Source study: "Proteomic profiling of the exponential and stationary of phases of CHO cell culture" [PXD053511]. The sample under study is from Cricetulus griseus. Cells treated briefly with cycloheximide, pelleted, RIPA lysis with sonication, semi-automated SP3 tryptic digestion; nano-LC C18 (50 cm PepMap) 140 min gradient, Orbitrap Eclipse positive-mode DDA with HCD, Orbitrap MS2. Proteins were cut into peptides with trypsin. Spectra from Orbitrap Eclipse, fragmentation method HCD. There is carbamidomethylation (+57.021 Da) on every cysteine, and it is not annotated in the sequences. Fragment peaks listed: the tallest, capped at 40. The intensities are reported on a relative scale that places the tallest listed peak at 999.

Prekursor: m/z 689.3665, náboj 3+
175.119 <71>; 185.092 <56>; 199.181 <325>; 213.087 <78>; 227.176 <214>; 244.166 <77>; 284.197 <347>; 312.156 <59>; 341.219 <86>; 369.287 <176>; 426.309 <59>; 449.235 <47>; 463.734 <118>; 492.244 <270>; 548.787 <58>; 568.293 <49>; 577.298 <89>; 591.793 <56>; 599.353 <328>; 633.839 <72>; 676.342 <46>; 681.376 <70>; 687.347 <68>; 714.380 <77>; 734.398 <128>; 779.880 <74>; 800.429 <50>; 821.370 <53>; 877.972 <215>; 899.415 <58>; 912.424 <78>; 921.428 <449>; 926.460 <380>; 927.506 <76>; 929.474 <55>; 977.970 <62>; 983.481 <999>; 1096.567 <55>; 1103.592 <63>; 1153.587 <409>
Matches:
1. DPVSSLPVKDVEIWQEPK, probability 90%
Mods: none
Formula: C94H148N22O30
Calculated mass: 2065.0732 Da
Precursor mass error: +2.2 ppm
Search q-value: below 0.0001
Observed mass: 2065.078 Da
Residues the ladder does not order: D1-P2, S4-L6, P7-V11, W14-E16, P17-K18
Fragment assignments: 244.166 [y2] | 687.347 [y5] | 800.429 [y6] | 929.474 [y7] | 734.398 [y12^2+] | 877.972 [y15^2+] | 927.506 [y16^2+] | 213.087 [b2] | 312.156 [b3] | 633.839 [b12^2+] | 681.376 [b13-18^2+] | 185.092 [a2]